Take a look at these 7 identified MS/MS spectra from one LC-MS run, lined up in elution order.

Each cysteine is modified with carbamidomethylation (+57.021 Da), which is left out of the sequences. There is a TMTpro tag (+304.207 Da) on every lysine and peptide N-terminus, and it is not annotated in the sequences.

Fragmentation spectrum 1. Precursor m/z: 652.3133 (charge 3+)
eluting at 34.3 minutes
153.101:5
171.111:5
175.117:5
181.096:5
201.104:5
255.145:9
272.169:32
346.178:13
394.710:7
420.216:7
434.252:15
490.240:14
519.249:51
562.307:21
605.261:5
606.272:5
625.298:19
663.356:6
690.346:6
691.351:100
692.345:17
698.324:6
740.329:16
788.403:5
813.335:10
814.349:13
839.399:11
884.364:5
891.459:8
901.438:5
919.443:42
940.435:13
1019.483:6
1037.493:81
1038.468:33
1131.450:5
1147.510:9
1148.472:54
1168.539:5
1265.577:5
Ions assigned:
| m/z | ion |
|---|---|
| 175.117 | y1+ |
| 272.169 | y2+ |
| 434.252 | b1+ |
| 562.307 | b3+ |
| 691.351 | b4+ |
| 1038.468 | b7+ |
| 255.145 | y2-NH3+ |
| 663.356 | a4+ |
Call: EAGEMESSTLQESPR - 90%
Likely interfering peptide: EQEPMPTVDSHEPR (3+, m/z 652.65): y5+ 625.298, y6+ 740.329, b4+ 788.403, b5+ 919.443, y8+ 940.435, y9+ 1037.493, y11+ 1265.577

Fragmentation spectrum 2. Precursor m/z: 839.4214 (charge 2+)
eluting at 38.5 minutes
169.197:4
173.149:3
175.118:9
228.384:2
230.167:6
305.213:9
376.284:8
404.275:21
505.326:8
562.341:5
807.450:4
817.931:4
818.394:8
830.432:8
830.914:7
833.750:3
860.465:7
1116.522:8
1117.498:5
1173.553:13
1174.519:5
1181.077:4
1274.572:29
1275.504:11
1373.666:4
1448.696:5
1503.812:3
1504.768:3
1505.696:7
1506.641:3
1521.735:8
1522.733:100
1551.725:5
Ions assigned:
| m/z | ion |
|---|---|
| 175.118 | y1+ |
| 818.394 | y7+ |
| 1116.522 | y11+ |
| 1173.553 | y12+ |
| 1274.572 | y13+ |
| 404.275 | b1+ |
| 505.326 | b2+ |
| 562.341 | b3+ |
| 860.465 | b7+ |
| 376.284 | a1+ |
| 830.432 | p-H2O++ |
| 830.914 | p-NH3++ |
| 305.213 | whole tag |
Call: VTGPGGSPCLGSER - 90%

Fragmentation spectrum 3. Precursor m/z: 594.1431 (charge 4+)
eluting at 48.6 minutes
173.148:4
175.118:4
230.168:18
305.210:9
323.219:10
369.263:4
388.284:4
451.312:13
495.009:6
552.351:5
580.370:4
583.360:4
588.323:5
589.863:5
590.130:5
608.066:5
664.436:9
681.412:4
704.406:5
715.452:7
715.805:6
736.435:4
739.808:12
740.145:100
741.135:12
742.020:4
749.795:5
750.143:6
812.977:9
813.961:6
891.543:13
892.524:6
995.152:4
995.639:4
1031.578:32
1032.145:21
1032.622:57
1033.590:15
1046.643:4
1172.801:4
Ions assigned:
| m/z | ion |
|---|---|
| 451.312 | y1+ |
| 681.412 | y3+ |
| 891.543 | y5+ |
| 369.263 | b1++ |
| 742.020 | b5++ |
| 495.009 | b5+++ |
| 608.066 | b8+++ |
Call: KLTVKPIETK - 90%

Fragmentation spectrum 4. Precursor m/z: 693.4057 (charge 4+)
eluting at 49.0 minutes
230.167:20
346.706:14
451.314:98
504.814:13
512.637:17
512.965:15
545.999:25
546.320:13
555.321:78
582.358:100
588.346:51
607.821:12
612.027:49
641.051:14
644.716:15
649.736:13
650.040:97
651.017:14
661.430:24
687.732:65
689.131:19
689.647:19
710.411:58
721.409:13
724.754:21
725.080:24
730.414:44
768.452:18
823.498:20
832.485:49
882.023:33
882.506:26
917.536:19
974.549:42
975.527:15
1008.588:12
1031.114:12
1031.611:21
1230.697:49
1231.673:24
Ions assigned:
| m/z | ion |
|---|---|
| 451.314 | y1+ |
| 582.358 | y2+ |
| 710.411 | y3+ |
| 823.498 | y4+ |
| 1008.588 | y6+ |
| 504.814 | b3++ |
| 768.452 | b8++ |
| 512.637 | b8+++ |
| 832.485 | b9++ |
| 555.321 | b9+++ |
| 882.023 | b10++ |
| 588.346 | b10+++ |
| 917.536 | b11++ |
| 612.027 | b11+++ |
| 974.549 | b12++ |
| 650.040 | b12+++ |
| 1031.114 | b13++ |
| 687.732 | b13+++ |
| 730.414 | b14+++ |
| 1031.611 | b13++ 13C |
Call: RKDSAIQQQVANLQMK - 99%

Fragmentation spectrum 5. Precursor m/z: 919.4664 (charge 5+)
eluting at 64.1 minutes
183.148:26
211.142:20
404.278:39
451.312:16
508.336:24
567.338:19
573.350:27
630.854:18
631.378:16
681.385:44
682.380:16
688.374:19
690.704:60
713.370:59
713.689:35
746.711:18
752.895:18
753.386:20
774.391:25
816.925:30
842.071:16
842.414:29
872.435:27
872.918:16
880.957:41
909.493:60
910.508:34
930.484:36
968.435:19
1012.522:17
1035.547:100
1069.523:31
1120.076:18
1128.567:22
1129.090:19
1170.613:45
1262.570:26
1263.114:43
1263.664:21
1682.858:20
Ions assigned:
| m/z | ion |
|---|---|
| 573.350 | y8++ |
| 630.854 | y9++ |
| 688.374 | y10++ |
| 752.895 | y11++ |
| 816.925 | y12++ |
| 880.957 | y13++ |
| 930.484 | y14++ |
| 1035.547 | y16++ |
| 690.704 | y16+++ |
| 1128.567 | y18++ |
| 404.278 | b1+ |
| 567.338 | b2+ |
| 681.385 | b3+ |
| 909.493 | b5+ |
| 1170.613 | b7+ |
| 1069.523 | b16++ |
| 842.071 | b20+++ |
| 872.435 | y13-NH3++ |
| 1120.076 | y18-NH3++ |
| 183.148 | internal PL-CO |
| 211.142 | internal PL |
Call: VYNLDFNPPHVHGIDDVTGEPLVQQEDDKPEAVAAR - 90%

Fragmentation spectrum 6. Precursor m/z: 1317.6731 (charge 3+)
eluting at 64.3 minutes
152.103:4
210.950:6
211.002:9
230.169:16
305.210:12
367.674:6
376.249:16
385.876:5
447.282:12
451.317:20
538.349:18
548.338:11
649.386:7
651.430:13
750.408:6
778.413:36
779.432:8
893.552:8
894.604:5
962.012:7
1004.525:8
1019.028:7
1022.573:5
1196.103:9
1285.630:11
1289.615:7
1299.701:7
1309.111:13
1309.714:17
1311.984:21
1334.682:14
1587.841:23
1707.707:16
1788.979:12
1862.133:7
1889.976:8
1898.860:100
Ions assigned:
| m/z | ion |
|---|---|
| 451.317 | y1+ |
| 538.349 | y2+ |
| 651.430 | y3+ |
| 893.552 | y5+ |
| 962.012 | y14++ |
| 1019.028 | y15++ |
| 376.249 | b1+ |
| 447.282 | b2+ |
| 548.338 | b3+ |
| 649.386 | b4+ |
| 778.413 | b5+ |
| 1004.525 | b7+ |
| 1334.682 | b10+ |
| 1311.984 | p-NH3+++ |
| 305.210 | whole tag |
Call: AATTEPETTQPEGVVVNGREEEQTAEEILSK - 90%

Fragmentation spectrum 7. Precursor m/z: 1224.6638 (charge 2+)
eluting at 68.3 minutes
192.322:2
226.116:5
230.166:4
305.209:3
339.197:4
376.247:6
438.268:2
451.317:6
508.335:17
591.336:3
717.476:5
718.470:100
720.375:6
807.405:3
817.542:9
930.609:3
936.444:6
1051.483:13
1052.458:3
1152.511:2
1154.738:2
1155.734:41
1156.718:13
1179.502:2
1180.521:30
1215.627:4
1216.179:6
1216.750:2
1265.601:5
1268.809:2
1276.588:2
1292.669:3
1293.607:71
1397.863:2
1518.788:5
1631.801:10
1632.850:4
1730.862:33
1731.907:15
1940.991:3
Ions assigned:
| m/z | ion |
|---|---|
| 451.317 | y1+ |
| 508.335 | y2+ |
| 718.470 | y4+ |
| 817.542 | y5+ |
| 930.609 | y6+ |
| 1155.734 | y8+ |
| 1268.809 | y9+ |
| 1397.863 | y10+ |
| 376.247 | b1+ |
| 591.336 | b3+ |
| 720.375 | b4+ |
| 807.405 | b5+ |
| 936.444 | b6+ |
| 1051.483 | b7+ |
| 1180.521 | b8+ |
| 1293.607 | b9+ |
| 1631.801 | b12+ |
| 1730.862 | b13+ |
| 1940.991 | b15+ |
| 1276.588 | b9-NH3+ |
| 1265.601 | a9+ |
| 1216.179 | p-NH3++ |
| 226.116 | internal PQ |
| 438.268 | internal PQLV |
Call: ATNESEDEIPQLVPIGK - 99%

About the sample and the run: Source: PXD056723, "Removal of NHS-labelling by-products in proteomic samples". Organisms in this study: Homo sapiens and Bos taurus. Sample conditions: strain: Expi293; material: cell line tryptic peptides; treatment: Tris quench. The proteins underwent trypsin digestion. Instrument: Orbitrap Ascend (fragmentation by HCD).